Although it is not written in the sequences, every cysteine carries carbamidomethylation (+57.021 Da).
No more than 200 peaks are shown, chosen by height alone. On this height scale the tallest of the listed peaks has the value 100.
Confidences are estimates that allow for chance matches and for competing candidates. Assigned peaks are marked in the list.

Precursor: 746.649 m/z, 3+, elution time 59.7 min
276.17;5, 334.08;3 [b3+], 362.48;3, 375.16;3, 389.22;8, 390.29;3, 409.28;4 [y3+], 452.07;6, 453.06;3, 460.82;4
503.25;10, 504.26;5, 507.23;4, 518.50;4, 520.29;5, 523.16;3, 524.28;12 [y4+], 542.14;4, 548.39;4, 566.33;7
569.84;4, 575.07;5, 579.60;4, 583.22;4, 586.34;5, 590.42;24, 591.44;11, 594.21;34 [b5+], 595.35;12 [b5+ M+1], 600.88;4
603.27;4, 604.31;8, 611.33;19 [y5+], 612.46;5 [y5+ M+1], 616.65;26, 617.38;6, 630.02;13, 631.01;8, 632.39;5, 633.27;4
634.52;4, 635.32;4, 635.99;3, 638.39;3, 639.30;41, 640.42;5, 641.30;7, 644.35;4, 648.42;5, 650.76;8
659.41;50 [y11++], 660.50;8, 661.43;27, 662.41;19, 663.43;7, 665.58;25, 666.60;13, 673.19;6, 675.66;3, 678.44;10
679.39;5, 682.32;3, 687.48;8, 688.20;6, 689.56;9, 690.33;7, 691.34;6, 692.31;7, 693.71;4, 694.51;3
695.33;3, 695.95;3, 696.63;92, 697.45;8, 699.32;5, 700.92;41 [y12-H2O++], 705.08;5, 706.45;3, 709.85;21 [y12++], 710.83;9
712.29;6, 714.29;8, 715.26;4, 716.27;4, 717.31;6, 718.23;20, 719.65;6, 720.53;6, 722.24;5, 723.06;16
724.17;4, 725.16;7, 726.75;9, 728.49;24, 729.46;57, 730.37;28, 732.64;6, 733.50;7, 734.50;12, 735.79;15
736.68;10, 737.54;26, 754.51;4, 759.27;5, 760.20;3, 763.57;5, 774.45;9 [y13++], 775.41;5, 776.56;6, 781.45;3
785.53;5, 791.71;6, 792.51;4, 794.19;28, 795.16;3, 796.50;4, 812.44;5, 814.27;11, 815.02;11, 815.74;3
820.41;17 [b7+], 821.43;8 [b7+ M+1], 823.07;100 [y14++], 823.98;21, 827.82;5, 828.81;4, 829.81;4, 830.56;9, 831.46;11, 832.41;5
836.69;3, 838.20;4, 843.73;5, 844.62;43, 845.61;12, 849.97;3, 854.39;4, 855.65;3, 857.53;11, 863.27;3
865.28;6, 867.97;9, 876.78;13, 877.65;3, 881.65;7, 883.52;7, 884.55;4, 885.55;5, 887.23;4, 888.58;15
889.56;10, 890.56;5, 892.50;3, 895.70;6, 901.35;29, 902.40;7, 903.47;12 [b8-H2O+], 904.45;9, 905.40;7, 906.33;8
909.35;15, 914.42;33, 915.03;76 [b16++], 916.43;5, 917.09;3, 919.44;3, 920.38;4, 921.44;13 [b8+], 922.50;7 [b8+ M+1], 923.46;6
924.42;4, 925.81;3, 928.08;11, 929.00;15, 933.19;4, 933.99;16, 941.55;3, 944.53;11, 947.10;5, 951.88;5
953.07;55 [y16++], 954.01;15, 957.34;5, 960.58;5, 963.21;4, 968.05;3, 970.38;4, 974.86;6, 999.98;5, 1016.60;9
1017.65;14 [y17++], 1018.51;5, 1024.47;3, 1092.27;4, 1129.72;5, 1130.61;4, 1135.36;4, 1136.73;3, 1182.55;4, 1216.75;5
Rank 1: GFEPYPETPGEEYMSDSM[Oxidation]R
Certainty: 85%
Lower-ranked matches: GFEPYPETPGEEYM[Oxidation]SDSMR (10%)
The site of the modification is ambiguous.
Mods: oxidation on M18 | Formula: C96H136N22O36S2 | Matched intensity: 25% | Bonds covered: 9 of 18 | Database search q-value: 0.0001 | Measured neutral mass: 2236.925 Da

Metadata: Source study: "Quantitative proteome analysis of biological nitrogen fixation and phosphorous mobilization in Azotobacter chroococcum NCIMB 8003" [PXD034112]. Conditions of this sample: organism: Azotobacter chroococcum; strain: NCIMB 8003; material: cells. Digestion enzyme: trypsin. MS2 spectra: CID, acquired on Orbitrap Fusion. Fragments were measured at unit resolution, so match them within 0.5 m/z.